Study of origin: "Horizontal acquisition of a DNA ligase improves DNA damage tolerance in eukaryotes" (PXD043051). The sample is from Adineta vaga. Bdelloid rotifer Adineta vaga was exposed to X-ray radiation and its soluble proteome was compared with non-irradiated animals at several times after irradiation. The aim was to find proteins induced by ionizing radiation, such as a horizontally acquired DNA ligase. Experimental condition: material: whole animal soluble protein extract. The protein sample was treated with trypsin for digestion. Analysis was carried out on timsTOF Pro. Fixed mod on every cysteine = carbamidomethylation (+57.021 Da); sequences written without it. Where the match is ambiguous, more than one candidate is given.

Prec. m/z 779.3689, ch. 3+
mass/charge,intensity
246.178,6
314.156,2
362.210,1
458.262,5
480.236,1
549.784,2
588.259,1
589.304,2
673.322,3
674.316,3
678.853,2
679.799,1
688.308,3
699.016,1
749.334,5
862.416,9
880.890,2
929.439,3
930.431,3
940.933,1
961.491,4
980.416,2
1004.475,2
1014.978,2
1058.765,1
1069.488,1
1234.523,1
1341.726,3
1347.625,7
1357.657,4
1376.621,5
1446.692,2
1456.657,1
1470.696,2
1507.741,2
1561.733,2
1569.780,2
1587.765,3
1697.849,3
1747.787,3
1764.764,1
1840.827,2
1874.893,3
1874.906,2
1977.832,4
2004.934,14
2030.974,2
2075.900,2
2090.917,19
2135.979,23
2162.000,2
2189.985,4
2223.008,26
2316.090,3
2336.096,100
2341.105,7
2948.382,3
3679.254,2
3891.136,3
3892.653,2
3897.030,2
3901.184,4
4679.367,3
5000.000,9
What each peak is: precursor 2336.096; y18 2223.008; y17 2135.979; b17 2090.917; y16 2004.934; y7 862.416; y2 246.178; y4 458.262; y6 749.334; b18 2189.985; y8 961.491; y14 1697.849; b13 1587.765; b11++ 688.308; y15++ 929.439; b14 1747.787; y13 1569.780; y12 1470.696; b3-H2O 314.156; y5 589.304; a18 2162.000; y9++ 549.784; y15-NH3 1840.827; b12-H2O 1456.657; b11-NH3++ 679.799
Best candidate: ISMFCQVEKDHVICMPDVK
Confidence in the match: confident, 99%
Modified residues: only the fixed ones
Monoisotopic mass: 2335.0833 Da
Precursor error: +0.7 ppm